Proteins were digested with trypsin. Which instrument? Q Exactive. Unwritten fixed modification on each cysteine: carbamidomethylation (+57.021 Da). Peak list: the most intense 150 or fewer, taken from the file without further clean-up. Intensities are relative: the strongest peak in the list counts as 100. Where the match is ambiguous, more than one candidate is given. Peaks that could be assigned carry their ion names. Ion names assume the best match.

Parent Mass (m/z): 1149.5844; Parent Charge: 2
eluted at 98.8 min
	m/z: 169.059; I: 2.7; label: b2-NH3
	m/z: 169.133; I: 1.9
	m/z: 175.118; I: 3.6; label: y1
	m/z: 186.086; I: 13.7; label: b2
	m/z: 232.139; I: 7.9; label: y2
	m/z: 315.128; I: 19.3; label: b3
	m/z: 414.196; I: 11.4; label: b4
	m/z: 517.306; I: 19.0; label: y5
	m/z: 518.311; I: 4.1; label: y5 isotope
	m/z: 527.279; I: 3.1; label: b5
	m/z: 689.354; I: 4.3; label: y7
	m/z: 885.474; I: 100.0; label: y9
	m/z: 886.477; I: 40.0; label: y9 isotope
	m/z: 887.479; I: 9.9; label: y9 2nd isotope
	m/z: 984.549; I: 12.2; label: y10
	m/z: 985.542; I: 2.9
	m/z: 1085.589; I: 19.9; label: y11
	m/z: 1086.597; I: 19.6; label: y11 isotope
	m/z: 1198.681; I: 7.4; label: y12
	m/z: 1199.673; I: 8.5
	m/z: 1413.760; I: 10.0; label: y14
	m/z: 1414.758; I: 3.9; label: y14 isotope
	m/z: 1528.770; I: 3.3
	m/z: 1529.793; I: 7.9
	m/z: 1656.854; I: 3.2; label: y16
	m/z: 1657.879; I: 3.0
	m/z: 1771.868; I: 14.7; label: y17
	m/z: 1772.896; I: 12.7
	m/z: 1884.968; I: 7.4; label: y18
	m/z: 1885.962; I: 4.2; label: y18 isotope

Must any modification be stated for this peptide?
No modifications to list.

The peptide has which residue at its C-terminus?
Arginine (R)

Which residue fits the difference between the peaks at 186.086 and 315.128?
Measured gap 129.042 versus residue mass 129.043: a match to glutamate (E).

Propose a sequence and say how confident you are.
#1 GQEVIDQDNTITVPVGDATLGR: high, 99%

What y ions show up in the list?
y1, y2, y5, y7, y9, y10, y11, y12, y14, y16, y17 and y18.

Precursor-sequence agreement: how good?
m/z (calc) = 1149.5822; error = +1.9 ppm.

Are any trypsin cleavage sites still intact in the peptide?
No.